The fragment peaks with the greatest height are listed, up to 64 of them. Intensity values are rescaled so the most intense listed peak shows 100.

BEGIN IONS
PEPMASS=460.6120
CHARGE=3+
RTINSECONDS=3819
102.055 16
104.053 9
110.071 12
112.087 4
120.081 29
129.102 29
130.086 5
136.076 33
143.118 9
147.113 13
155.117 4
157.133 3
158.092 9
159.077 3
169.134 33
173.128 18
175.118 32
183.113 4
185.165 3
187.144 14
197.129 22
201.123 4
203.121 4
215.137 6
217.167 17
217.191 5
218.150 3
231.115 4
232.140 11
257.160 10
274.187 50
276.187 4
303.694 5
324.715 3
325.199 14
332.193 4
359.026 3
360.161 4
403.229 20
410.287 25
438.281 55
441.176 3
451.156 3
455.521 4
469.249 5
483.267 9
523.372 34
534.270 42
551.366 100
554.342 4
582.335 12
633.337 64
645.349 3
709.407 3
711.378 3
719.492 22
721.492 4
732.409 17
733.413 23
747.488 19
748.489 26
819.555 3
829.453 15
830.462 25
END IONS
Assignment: RPAILPVVMEVR
Confidence: almost certain
Other contenders: n/a
Theoretical neutral mass: 1378.8119 Da | Precursor error: +1.7 ppm | Protein: Ribonuclease J (rnj, A0AAX1K353) | Taxon: Streptococcus mutans | Precursor neutral mass: 1378.814 Da | Residues the ladder does not order: R1-A3
Ions assigned: y1 (175.12), y2 (274.19), y3 (403.23), y4 (534.27), y5 (633.34), y6 (732.41), y7 (829.45), b3 (325.20), b4 (438.28), b5 (551.37), b5²⁺ (276.19), b6²⁺ (324.72), b7 (747.49), y1-NH3 (158.09), y2-NH3 (257.16), a4 (410.29), a5 (523.37), a7 (719.49), internal-PV-CO (169.13), internal-PV (197.13), internal-VM-CO (203.12), internal-VM (231.12), internal-VME (360.16), imm E (102.06), imm M (104.05), imm R-NH3 (112.09)
Probable second peptide in the scan: TGRPAVETVFTVLHAGGK, charge 4, m/z 460.76; its peaks: y1 (147.11), b2 (159.08), y4 (332.19), y5 (469.25), b5 (483.27), b6 (582.34), b7 (711.38)

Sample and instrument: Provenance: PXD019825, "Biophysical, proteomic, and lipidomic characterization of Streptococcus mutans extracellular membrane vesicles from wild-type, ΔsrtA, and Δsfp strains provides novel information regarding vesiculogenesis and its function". The sample was sourced from Streptococcus mutans serotype C. Sample details: material: cytoplasmic membrane; medium: Terleckyj defined medium; genotype: srtA deletion. Proteins were digested with trypsin. Data were collected on Q Exactive HF.